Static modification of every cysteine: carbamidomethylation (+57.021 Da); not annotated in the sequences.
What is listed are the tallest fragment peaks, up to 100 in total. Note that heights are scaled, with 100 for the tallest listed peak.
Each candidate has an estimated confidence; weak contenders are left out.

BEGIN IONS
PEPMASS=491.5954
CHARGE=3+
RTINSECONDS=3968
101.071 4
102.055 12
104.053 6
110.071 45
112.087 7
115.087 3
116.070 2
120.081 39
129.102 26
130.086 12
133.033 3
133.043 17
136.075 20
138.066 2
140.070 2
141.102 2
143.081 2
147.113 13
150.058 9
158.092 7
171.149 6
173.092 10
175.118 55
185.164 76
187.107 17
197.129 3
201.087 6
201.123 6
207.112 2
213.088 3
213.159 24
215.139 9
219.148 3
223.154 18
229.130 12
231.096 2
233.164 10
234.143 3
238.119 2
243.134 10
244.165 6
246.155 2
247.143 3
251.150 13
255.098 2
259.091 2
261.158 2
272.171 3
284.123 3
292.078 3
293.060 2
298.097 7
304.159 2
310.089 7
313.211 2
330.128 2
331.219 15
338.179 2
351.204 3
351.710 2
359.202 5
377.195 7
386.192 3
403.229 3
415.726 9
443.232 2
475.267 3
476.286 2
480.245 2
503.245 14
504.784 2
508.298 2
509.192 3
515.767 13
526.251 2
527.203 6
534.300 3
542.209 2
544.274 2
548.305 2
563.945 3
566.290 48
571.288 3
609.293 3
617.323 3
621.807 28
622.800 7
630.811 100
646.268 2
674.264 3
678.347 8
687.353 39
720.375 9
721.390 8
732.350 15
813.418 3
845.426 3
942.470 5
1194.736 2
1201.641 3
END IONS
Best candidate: VLETAEEIQERR
Reliability: 99%
Competing matches: nothing close
Mass error: +0.9 ppm
Protein match: Spectrin alpha chain, erythrocytic 1 (SPTA1, P02549)
Protein positions: 17-28
Species: Homo sapiens
Fragment matches: 101.071 -> Imm-Q, 102.055 -> Imm-E, 112.087 -> Imm-R-NH3, 158.092 -> y1-NH3, 173.092 -> int TA, 175.118 -> y1, 185.164 -> a2, 201.087 -> int AE, 213.088 -> int ET-H2O, 213.159 -> b2, 215.139 -> int LE-CO, 231.096 -> int ET, 243.134 -> int LE, 259.091 -> int EE, 313.211 -> y2-H2O, 330.128 -> int AEE, 331.219 -> y2, 351.204 -> y5^2, 415.726 -> y6^2, 443.232 -> y3-NH3, 480.245 -> y7^2, 515.767 -> y8^2, 566.290 -> y9^2, 571.288 -> y4-NH3, 621.807 -> y10-H2O^2, 630.811 -> y10^2, 678.347 -> y11-H2O^2, 687.353 -> y11^2, 813.418 -> y6-NH3, 942.470 -> y7-NH3

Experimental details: Sample origin: Homo sapiens. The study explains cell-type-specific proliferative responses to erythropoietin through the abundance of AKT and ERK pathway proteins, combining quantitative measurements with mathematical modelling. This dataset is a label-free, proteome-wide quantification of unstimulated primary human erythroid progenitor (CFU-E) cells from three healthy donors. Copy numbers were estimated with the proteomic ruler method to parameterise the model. Sample details: strain: primary erythroid progenitor (CFU-E) cells; material: whole cell lysate; clinical group: healthy donor; treatment: unstimulated, growth factor deprived; method: label-free LC-MS/MS, Q Exactive. Proteolysis was carried out with trypsin. Method used for fragmentation: HCD.